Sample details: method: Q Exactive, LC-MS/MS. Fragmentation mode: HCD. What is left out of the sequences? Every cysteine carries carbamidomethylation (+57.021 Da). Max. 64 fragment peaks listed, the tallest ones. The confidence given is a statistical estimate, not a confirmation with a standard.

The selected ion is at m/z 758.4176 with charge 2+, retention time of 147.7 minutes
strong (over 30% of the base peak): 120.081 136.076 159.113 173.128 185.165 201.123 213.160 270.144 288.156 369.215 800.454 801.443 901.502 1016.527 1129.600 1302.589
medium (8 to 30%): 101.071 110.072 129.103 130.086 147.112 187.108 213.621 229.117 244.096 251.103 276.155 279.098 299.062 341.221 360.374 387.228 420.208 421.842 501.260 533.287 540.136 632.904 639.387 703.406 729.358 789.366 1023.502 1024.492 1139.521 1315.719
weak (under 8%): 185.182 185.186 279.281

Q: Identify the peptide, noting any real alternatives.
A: SISVIDTPGILSGEK
Estimated probability: 0.99

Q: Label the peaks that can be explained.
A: [(129.103, "y1-H2O"), (130.086, "y1-NH3"), (147.112, "y1"), (159.113, "int. SV-CO"), (173.128, "a2"), (185.165, "int. VI-CO"), (187.108, "int. SV"), (201.123, "b2"), (213.160, "int. VI"), (229.117, "int. ID"), (270.144, "b3-H2O"), (276.155, "y2"), (288.156, "b3"), (369.215, "b4-H2O"), (387.228, "b4"), (420.208, "y4"), (533.287, "y5"), (703.406, "y7"), (800.454, "y8"), (901.502, "y9"), (1016.527, "y10"), (1129.600, "y11"), (1315.719, "y13")]

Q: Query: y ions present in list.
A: y1, y2, y4, y5, y7, y8, y9, y10, y11 and y13.